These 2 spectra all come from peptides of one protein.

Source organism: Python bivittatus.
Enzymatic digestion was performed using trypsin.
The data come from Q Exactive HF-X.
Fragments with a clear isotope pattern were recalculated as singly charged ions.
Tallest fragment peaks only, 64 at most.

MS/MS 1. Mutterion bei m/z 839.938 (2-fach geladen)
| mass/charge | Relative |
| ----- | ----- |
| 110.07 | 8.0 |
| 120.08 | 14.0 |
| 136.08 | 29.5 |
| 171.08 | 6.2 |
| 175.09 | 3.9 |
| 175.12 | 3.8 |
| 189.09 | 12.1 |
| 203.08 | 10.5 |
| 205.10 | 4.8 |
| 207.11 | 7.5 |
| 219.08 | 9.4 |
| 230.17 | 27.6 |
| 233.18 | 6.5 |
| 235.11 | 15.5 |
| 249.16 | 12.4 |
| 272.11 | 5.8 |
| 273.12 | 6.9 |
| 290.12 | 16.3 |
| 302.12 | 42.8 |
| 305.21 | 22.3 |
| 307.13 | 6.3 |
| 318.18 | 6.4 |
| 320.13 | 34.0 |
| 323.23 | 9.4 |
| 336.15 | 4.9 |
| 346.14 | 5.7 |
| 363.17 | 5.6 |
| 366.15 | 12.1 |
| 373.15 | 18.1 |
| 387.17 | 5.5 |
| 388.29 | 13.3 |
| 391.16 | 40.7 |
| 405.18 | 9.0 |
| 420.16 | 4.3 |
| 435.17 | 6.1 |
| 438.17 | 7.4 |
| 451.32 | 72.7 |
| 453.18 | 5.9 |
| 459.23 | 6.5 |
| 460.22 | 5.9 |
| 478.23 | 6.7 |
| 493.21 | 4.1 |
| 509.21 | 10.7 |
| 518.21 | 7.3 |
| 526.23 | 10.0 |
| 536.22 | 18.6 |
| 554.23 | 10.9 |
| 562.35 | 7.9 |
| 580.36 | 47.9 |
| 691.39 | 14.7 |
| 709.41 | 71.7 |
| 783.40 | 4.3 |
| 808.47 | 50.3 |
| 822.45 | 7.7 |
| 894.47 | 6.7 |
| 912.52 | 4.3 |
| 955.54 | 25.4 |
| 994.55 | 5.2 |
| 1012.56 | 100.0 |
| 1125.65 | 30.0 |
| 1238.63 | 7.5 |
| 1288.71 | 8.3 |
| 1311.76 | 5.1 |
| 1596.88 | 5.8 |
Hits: {"TSMAYIGFVEEK(+304.21)": "99%"}
Fragment assignments:
mz,ion
120.08,imm F
136.08,imm Y
171.08,b2-H2O
175.09,MA-CO internal
189.09,b2
203.08,MA internal
205.10,GF internal
207.11,AY-CO internal
219.08,SM internal
235.11,AY internal
272.11,SMA-H2O internal
290.12,SMA internal
302.12,b3-H2O
305.21,whole tag
318.18,IGF internal
320.13,b3
363.17,a4
366.15,MAY internal
373.15,b4-H2O
391.16,b4
451.32,y1
453.18,SMAY internal
526.23,a5
536.22,b5-H2O
554.23,b5
562.35,y2-H2O
580.36,y2
691.39,y3-H2O
709.41,y3
808.47,y4
955.54,y5
994.55,y6-H2O
1012.56,y6
1125.65,y7
1288.71,y8

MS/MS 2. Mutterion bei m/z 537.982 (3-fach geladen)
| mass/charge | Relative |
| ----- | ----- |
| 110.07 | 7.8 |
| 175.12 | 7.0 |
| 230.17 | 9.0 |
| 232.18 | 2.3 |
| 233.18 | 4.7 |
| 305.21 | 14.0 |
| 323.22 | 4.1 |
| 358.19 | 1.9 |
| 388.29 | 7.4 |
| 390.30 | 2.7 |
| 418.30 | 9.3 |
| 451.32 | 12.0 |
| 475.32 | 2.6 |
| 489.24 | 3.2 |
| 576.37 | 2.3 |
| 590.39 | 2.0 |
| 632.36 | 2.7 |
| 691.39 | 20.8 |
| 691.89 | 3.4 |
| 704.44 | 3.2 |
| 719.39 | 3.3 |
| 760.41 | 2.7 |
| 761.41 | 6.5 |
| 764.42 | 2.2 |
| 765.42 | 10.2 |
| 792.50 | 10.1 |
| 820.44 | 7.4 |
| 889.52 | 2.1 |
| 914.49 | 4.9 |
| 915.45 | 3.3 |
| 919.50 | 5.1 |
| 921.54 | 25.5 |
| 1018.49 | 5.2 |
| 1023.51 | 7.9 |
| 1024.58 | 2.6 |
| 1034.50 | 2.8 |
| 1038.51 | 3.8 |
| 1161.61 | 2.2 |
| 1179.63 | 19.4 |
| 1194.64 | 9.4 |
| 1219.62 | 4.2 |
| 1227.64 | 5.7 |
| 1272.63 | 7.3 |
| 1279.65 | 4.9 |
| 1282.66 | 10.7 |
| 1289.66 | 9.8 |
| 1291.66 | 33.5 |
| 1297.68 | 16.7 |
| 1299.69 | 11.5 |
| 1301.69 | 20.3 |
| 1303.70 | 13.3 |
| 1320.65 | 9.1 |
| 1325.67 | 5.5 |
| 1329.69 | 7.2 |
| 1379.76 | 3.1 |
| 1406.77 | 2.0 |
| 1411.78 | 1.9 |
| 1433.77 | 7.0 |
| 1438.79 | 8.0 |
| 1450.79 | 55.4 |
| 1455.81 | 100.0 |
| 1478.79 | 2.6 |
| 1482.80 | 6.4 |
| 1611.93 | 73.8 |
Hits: {"(+304.21)-LGTN(+0.98)EANRK(+304.21)": "99%"}
Fragment assignments:
mz,ion
305.21,whole tag
390.30,a1
418.30,b1
451.32,y1
475.32,b2
576.37,b3
590.39,y2-NH3
691.39,b4
704.44,y3-NH3
792.50,y4
820.44,b5
921.54,y5
1161.61,b8
1194.64,y8
1611.93,parent

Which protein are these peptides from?
PDZ and LIM domain protein 5-like (LOC103062788, A0A9F2WB60).

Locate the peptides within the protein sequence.
LGTNEANRK (97-105), TSMAYIGFVEEK (378-389).

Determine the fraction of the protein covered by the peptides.
21 of its 523 residues (4%).